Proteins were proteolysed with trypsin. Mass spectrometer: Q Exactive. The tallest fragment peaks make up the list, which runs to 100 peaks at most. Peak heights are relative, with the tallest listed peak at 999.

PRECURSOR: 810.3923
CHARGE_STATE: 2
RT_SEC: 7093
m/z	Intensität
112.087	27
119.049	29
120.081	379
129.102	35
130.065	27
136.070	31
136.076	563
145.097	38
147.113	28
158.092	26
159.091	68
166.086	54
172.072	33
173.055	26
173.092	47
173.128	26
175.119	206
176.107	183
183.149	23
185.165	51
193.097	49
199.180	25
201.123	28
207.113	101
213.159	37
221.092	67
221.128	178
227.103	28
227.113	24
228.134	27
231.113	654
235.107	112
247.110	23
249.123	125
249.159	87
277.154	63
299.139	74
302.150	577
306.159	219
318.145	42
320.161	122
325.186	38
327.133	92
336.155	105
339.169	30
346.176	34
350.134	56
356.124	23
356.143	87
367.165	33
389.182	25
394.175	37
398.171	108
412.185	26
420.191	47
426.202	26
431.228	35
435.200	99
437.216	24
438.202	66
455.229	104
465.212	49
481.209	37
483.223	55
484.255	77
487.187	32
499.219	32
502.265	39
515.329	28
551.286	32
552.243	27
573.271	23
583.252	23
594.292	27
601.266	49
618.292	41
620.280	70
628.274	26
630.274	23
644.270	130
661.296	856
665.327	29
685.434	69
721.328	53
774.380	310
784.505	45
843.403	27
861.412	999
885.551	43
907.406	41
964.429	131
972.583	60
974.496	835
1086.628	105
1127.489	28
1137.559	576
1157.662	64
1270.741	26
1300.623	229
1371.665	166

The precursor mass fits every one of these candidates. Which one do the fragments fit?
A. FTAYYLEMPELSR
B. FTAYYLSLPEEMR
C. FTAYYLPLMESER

The answer is B. Matched b and y ion counts: 9 for A, 13 for B and 9 for C.

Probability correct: 99%
Ion assignments: 175.119 y1; 306.159 y2; 435.200 y3; 661.296 y5; 774.380 y6; 861.412 y7; 974.496 y8; 1137.559 y9; 1300.623 y10; 1371.665 y11; 249.123 b2; 320.161 b3; 483.223 b4; 158.092 y1-NH3; 644.270 y5-NH3; 843.403 y7-H2O; 231.113 b2-H2O; 302.150 b3-H2O; 465.212 b4-H2O; 628.274 b5-H2O; 221.128 a2; 455.229 a4; 145.097 TA-CO internal; 173.092 TA internal; 173.128 LS-CO internal; 201.123 LS internal; 207.113 AY-CO internal; 227.103 PE internal; 235.107 AY internal; 249.159 YL-CO internal; 277.154 YL internal; 299.139 YY-CO internal; 318.145 TAY-H2O internal; 327.133 YY internal; 336.155 TAY internal; 356.143 PEE internal; 398.171 AYY internal; 487.187 PEEM internal; 499.219 TAYY internal; 112.087 imm R-NH3; 120.081 imm F; 136.076 imm Y
Further peaks fit a co-eluting peptide: LVSSPC(cam)C(cam)IVTSTYGWTANMER [z=3] - 213.159 b2; 620.280 y5; 721.328 y6; 907.406 y7; 964.429 y8; 1127.489 y9